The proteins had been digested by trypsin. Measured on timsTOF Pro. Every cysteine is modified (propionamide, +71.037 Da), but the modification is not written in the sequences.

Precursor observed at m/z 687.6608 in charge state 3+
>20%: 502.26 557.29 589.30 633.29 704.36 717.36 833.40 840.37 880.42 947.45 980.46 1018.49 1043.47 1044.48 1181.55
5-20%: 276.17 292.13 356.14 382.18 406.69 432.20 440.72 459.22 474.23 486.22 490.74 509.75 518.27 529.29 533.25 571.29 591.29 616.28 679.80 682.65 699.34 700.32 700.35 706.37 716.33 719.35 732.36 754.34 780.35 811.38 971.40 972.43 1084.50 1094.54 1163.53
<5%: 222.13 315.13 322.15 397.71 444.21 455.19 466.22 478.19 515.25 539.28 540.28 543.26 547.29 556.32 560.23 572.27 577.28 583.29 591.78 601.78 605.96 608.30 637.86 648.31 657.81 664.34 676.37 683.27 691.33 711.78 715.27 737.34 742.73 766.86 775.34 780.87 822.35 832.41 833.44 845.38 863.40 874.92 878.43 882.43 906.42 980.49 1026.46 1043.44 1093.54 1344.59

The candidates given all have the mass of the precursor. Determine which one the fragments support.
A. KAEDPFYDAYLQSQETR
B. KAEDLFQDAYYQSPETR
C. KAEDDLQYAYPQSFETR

The peptide is KAEDLFQDAYYQSPETR (B). Count of matched b and y ions: 2 for A, 18 for B and 2 for C.

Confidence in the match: 0.99
Annotation:
m/z 276.17: y_2
m/z 292.13: internal YQ
m/z 315.13: internal QDA
m/z 432.20: y_7-NH3^2+
m/z 440.72: y_7^2+
m/z 444.21: b_4
m/z 455.19: internal YYQ
m/z 474.23: b_8^2+
m/z 478.19: internal QDAY
m/z 502.26: y_4
m/z 509.75: b_9^2+
m/z 539.28: b_5-H2O
m/z 557.29: b_5
m/z 571.29: y_5-H2O
m/z 572.27: y_5-NH3
m/z 589.30: y_5
m/z 676.37: a_6
m/z 699.34: y_6-H2O
m/z 700.32: y_6-NH3
m/z 704.36: b_6
m/z 717.36: y_6
m/z 780.35: b_13^2+
m/z 832.41: b_7
m/z 863.40: y_7-NH3
m/z 880.42: y_7
m/z 947.45: b_8
m/z 1018.49: b_9
m/z 1026.46: y_8-NH3
m/z 1043.47: y_8
m/z 1044.48: y_8 13C
m/z 1163.53: b_10-H2O
m/z 1181.55: b_10
m/z 1344.59: b_11
Probable second peptide in the scan: MHSPQTSAMLFTVDNEAGK, charge 3, m/z 688.66; its peaks: b_3 356.14, y_6 633.29, y_8 833.40, b_8 840.37, b_9 971.40, b_10 1084.50